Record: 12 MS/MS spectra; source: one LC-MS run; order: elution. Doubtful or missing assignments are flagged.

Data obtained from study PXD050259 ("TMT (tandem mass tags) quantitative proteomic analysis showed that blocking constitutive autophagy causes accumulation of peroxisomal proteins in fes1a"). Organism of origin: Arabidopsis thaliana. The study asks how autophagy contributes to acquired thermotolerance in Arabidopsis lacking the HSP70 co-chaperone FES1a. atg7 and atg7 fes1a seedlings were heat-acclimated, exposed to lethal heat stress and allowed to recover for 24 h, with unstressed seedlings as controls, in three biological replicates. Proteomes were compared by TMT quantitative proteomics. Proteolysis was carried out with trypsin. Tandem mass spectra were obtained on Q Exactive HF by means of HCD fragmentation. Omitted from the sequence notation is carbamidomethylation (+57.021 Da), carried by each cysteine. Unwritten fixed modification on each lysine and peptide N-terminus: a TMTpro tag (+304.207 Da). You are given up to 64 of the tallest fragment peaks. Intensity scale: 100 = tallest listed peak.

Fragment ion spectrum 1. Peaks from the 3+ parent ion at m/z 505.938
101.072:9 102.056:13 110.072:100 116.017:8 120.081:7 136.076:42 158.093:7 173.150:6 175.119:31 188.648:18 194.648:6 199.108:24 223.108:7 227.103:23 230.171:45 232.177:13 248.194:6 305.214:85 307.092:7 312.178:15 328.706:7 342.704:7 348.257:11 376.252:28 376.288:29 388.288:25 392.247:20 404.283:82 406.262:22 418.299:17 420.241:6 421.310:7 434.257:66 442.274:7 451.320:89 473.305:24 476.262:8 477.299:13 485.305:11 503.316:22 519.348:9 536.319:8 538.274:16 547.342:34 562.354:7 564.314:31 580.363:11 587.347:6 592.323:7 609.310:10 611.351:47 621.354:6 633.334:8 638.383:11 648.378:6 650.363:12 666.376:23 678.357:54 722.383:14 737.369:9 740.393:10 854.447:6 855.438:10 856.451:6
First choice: VCNPECK via the M+1 peak, confident, 99%
Mods: only the fixed ones
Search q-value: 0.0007
What each peak is:
- y1, 451.32
- cleaved tag, 305.21
- b1, 404.28
- b3, 678.36
- y2, 611.35
- b2, 564.31
- a1, 376.29
- y3-H2O, 722.38
- immonium E, 102.06
- a3, 650.36
- y3, 740.39
- a2, 536.32

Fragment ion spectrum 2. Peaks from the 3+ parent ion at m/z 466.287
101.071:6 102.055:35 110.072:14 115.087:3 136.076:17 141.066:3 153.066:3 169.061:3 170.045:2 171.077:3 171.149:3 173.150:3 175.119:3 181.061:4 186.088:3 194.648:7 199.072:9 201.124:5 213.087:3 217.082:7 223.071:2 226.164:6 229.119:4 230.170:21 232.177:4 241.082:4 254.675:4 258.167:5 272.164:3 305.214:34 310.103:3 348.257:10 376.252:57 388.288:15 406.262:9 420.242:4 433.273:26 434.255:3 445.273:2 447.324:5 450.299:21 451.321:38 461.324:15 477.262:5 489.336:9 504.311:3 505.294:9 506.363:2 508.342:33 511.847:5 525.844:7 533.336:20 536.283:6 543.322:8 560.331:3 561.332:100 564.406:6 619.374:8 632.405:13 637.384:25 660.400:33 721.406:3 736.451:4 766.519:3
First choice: AGQVVEGK via the M+1 peak, confident, 99%
Mods: only the fixed ones
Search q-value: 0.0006
What each peak is:
- b3, 561.33
- b1, 376.25
- y1, 451.32
- immonium E, 102.06
- cleaved tag, 305.21
- b4, 660.40
- y2, 508.34
- b2, 433.27
- y3, 637.38
- a3, 533.34
- a4, 632.41
- a1, 348.26
- b3-H2O, 543.32
- y3-H2O, 619.37
- immonium Q, 101.07
- y1++, 226.16
- internal VE-CO, 201.12
- y4, 736.45
- y2++, 254.68
- internal VE, 229.12
- internal GQ, 186.09

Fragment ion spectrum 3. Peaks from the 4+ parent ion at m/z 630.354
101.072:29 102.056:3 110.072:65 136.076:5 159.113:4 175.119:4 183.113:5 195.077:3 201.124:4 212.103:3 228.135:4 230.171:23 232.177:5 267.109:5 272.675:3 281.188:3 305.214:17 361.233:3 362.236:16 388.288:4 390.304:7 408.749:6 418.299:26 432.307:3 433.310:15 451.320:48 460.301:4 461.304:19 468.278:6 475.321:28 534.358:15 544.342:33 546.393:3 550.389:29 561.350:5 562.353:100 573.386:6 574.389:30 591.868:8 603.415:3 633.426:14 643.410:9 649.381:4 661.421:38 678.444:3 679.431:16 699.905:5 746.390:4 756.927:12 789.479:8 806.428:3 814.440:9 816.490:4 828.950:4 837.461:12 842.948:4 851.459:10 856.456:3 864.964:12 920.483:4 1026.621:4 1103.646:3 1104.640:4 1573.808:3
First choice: LGSVQTDNTDRPIHEVK via the M+1 peak, confident, 99%
Mods: only the fixed ones
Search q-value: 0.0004
What each peak is:
- b3, 562.35
- immonium H, 110.07
- y1, 451.32
- b4, 661.42
- b3-H2O, 544.34
- y2, 550.39
- immonium Q, 101.07
- b2, 475.32
- b1, 418.30
- cleaved tag, 305.21
- y3, 679.43
- y1-H2O, 433.31
- a3, 534.36
- a4, 633.43
- y10++, 756.93
- y12++, 864.96
- b13++, 851.46
- y11++, 814.44
- b4-H2O, 643.41
- y7++, 591.87
- b5, 789.48
- a1, 390.30
- y4++, 408.75
- y9++, 699.91
- internal HE, 267.11
- y13-NH3++, 920.48
- b13-NH3++, 842.95
- internal VQ, 228.14
- y8++, 649.38
- y6, 1026.62
- b11++, 746.39
- y4, 816.49
- immonium E, 102.06
- y12-NH3++, 856.46

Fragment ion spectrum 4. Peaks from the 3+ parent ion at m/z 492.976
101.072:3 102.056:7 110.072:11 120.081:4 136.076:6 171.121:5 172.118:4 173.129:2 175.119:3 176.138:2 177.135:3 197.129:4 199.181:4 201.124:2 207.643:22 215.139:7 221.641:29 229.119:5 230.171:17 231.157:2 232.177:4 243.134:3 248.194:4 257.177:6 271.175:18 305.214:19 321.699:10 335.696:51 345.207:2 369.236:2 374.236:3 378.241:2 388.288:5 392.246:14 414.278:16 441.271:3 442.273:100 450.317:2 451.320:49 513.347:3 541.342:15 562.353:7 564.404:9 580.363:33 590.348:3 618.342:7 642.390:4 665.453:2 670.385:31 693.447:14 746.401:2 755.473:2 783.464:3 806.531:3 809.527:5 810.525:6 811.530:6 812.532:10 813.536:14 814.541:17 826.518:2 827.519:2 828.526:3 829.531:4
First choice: HVEIIEK via the M+1 peak, confident, 98%
Mods: only the fixed ones
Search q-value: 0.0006
What each peak is:
- b1, 442.27
- b3++, 335.70
- y1, 451.32
- y2, 580.36
- b3, 670.39
- b1++, 221.64
- cleaved tag, 305.21
- b2++, 271.18
- a1, 414.28
- b2, 541.34
- y3, 693.45
- immonium H, 110.07
- y2-H2O, 562.35
- immonium E, 102.06
- internal EI-CO, 215.14
- internal VE, 229.12
- a3, 642.39
- a2, 513.35
- b4, 783.46
- internal EI, 243.13
- y4, 806.53
- internal VE-CO, 201.12
- a4, 755.47

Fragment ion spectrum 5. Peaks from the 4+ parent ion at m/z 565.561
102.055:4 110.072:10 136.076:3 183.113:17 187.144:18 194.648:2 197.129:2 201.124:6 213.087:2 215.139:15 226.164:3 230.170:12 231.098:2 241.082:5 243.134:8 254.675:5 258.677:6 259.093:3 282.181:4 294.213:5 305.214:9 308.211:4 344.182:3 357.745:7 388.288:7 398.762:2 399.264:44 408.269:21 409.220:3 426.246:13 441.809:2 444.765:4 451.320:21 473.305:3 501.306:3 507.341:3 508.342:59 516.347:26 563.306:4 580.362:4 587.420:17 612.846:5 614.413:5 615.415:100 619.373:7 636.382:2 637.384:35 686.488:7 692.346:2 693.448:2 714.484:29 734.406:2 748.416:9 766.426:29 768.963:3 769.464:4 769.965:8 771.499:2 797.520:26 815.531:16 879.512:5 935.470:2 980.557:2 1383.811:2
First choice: KWEDGVGSVEHPGPR via the M+1 peak, fairly confident, 90%
Mods: only the fixed ones
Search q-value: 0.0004
What each peak is:
- y4, 426.25
- immonium H, 110.07
- cleaved tag, 305.21
- b5++, 612.85
- immonium E, 102.06
- y5, 563.31
- y4-NH3, 409.22
- y9, 935.47
- b8++, 734.41
- y6, 692.35

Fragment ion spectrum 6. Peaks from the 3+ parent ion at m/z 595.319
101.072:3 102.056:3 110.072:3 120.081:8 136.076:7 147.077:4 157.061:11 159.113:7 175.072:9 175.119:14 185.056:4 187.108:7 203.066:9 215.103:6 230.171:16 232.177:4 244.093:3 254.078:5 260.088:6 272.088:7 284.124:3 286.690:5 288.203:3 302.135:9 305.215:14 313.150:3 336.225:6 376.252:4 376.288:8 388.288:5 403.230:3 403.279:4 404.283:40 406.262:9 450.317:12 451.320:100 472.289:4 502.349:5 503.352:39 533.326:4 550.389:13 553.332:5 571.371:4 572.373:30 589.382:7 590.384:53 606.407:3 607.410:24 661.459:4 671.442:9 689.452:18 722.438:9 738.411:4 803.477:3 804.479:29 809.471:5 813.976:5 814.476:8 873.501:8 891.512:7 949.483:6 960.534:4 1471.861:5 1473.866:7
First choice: no reliable match

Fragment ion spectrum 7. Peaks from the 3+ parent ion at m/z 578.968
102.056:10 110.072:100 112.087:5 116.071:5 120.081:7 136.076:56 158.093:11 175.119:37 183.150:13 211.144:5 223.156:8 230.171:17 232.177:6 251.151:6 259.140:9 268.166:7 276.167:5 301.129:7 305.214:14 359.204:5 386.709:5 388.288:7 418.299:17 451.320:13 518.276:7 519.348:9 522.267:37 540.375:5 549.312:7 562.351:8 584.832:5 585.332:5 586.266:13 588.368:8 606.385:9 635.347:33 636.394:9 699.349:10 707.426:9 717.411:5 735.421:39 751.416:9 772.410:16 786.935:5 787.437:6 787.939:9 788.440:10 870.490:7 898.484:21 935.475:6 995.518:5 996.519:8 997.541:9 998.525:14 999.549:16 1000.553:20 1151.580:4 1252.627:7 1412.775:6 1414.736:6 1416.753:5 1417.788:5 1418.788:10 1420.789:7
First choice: LTSEYHIYM[Oxidation]TR via the M+1 peak, confident, 99%
Mods: oxidation on M9
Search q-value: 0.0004
What each peak is:
- immonium H, 110.07
- immonium Y, 136.08
- b4, 735.42
- y1, 175.12
- y4-CH4SO, 522.27
- b5, 898.48
- b1, 418.30
- y6-CH4SO, 772.41
- cleaved tag, 305.21
- y4, 586.27
- y1-NH3, 158.09
- immonium E, 102.06
- y5, 699.35
- a4, 707.43
- b2, 519.35
- y2-NH3, 259.14
- internal HI-CO, 223.16
- b3-H2O, 588.37
- a5, 870.49
- internal YH, 301.13
- b6++, 518.28
- internal HI, 251.15
- y7-CH4SO, 935.48
- y3-CH4SO, 359.20
- y2, 276.17
- immonium R-NH3, 112.09
- b4-H2O, 717.41

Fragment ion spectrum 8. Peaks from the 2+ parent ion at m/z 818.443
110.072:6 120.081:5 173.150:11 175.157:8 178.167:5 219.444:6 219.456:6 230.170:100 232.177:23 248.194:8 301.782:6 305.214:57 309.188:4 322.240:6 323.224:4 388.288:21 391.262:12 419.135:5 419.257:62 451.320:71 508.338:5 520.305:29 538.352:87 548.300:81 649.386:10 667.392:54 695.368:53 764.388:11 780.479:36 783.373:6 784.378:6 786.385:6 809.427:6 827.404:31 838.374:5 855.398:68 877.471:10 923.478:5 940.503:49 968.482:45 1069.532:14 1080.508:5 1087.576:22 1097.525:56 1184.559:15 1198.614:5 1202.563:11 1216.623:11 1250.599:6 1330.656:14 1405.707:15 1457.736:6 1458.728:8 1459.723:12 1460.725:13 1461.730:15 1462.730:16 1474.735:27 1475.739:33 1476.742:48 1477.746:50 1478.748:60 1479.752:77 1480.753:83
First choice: NEFCLESK via the M+1 peak, confident, 99%
Mods: only the fixed ones
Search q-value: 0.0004
What each peak is:
- y2, 538.35
- b2, 548.30
- y1, 451.32
- b4, 855.40
- b1, 419.26
- cleaved tag, 305.21
- b6, 1097.53
- y3, 667.39
- b3, 695.37
- y5, 940.50
- b5, 968.48
- y4, 780.48
- a4, 827.40
- a2, 520.31
- y6, 1087.58
- b7, 1184.56
- a6, 1069.53
- a1, 391.26
- y7, 1216.62
- y3-H2O, 649.39
- prec-NH3++, 809.43
- b4-NH3, 838.37
- b6-NH3, 1080.51
- immonium F, 120.08
- y7-H2O, 1198.61
- y5-NH3, 923.48

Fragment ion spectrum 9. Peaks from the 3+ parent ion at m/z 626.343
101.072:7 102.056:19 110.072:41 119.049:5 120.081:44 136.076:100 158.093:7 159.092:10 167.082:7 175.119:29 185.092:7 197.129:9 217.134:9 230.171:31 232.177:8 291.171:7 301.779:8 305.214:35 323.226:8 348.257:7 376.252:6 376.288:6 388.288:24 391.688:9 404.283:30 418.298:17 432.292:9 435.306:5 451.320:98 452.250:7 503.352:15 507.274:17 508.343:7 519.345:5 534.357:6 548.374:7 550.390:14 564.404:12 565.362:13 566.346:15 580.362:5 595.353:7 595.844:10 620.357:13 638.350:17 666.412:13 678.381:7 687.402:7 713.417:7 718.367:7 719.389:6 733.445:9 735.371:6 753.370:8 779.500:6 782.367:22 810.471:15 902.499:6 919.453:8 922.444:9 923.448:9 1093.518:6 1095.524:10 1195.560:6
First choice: M[Oxidation]SNELAVPFDK via the M+2 peak, confident, 99%
Mods: oxidation on M1
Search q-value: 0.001
What each peak is:
- y1, 451.32
- immonium F, 120.08
- cleaved tag, 305.21
- b4, 782.37
- immonium E, 102.06
- y4, 810.47
- y2, 566.35
- b1, 452.25
- y3, 713.42
- b4-CH4SO, 718.37

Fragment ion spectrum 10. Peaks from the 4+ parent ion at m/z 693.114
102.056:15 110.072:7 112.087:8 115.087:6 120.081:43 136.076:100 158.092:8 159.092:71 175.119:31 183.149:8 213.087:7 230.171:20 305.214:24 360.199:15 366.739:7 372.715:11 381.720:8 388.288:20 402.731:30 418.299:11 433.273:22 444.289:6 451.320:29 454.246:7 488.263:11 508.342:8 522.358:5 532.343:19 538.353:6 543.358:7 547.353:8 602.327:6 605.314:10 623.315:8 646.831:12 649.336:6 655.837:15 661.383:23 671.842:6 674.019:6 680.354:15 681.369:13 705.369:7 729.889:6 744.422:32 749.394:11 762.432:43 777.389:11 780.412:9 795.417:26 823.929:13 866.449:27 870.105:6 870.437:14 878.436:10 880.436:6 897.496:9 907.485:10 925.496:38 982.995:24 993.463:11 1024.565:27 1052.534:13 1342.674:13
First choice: RVEDGNFSTVPLRDEFLENAR via the M+1 peak, confident, 99%
Mods: only the fixed ones
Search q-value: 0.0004
What each peak is:
- immonium F, 120.08
- y1, 175.12
- b4++, 402.73
- cleaved tag, 305.21
- y17++, 983.00
- y11++, 680.35
- immonium E, 102.06
- b9++, 655.84
- y3, 360.20
- y14++, 823.93
- y11-NH3, 1342.67
- b9-H2O++, 646.83
- y8, 993.46
- y6, 749.39
- b6++, 488.26
- y7, 878.44
- b8++, 605.31
- y13++, 780.41
- immonium R-NH3, 112.09
- y1-NH3, 158.09
- y10-NH3++, 623.32
- b2-NH3, 543.36
- b10++, 705.37
- y11-NH3++, 671.84
- y12++, 729.89
- y5, 602.33
- b15+++, 674.02

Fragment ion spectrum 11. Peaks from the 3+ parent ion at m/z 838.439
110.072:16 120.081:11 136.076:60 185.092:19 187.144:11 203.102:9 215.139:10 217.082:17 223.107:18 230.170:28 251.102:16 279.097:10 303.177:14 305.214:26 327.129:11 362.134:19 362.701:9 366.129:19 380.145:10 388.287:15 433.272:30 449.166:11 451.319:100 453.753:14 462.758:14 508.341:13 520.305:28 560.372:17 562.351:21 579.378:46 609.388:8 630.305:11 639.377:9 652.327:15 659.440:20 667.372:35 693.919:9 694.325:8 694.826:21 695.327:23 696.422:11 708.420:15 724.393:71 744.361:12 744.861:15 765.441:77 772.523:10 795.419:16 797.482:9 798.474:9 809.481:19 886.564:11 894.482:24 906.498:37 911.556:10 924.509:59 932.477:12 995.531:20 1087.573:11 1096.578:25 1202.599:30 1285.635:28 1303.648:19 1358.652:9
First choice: QSFGLSYDTITTEGEQK via the M+1 peak, confident, 99%
Mods: only the fixed ones
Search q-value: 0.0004
What each peak is:
- y1, 451.32
- y4, 765.44
- b4, 724.39
- immonium Y, 136.08
- b6, 924.51
- y2, 579.38
- b6-H2O, 906.50
- b3, 667.37
- b1, 433.27
- b8, 1202.60
- b9-H2O, 1285.64
- b2, 520.31
- cleaved tag, 305.21
- y7, 1096.58
- y5, 894.48
- y2-NH3, 562.35
- y6, 995.53
- internal SYD, 366.13
- b9, 1303.65
- internal TT-H2O, 185.09
- internal YDT-H2O, 362.13
- internal SY-CO, 223.11
- internal DT, 217.08
- internal SY, 251.10
- y3, 708.42
- internal TI-CO, 187.14
- b7, 1087.57
- immonium F, 120.08
- internal YD, 279.10
- internal TI, 215.14
- internal YDT, 380.15
- internal TT, 203.10
- a3, 639.38

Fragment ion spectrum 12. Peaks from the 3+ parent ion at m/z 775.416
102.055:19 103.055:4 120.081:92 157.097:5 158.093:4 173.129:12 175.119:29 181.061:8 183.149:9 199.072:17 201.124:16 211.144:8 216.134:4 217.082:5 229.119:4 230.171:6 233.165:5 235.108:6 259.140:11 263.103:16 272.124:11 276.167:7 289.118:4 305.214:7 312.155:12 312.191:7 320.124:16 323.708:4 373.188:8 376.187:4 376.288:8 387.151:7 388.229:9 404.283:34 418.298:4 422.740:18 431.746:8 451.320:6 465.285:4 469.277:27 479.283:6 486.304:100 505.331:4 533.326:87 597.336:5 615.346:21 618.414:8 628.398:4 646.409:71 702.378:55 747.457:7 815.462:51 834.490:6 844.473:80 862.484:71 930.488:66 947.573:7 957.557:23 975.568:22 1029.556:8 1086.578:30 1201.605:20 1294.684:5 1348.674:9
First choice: VEIESLFDGVDLSEPLTR via the M+1 peak, confident, 99%
Mods: only the fixed ones
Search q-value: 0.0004
What each peak is:
- y4, 486.30
- immonium F, 120.08
- b2, 533.33
- b5-H2O, 844.47
- b5, 862.48
- b3, 646.41
- y8, 930.49
- y6, 702.38
- y7, 815.46
- b1, 404.28
- y10, 1086.58
- y1, 175.12
- y4-NH3, 469.28
- b6-H2O, 957.56
- b6, 975.57
- y5, 615.35
- y11, 1201.61
- immonium E, 102.06
- internal ES-H2O, 199.07
- internal FD, 263.10
- internal SL, 201.12
- internal FDG, 320.12
- internal SL-CO, 173.13
- internal DGV, 272.12
- y2-NH3, 259.14
- y12, 1348.67
- internal PL-CO, 183.15
- internal PL, 211.14
- a1, 376.29
- y9, 1029.56
- a3, 618.41
- a6, 947.57
- cleaved tag, 305.21
- internal DGVD, 387.15
- y2, 276.17
- internal PLT, 312.19
- internal FD-CO, 235.11
- a5, 834.49
- internal GV, 157.10
- internal ES, 217.08
- y5-H2O, 597.34
- b9, 1294.68
- internal DL, 229.12
- internal LFD, 376.19
- a2, 505.33
- y1-NH3, 158.09
- b3-H2O, 628.40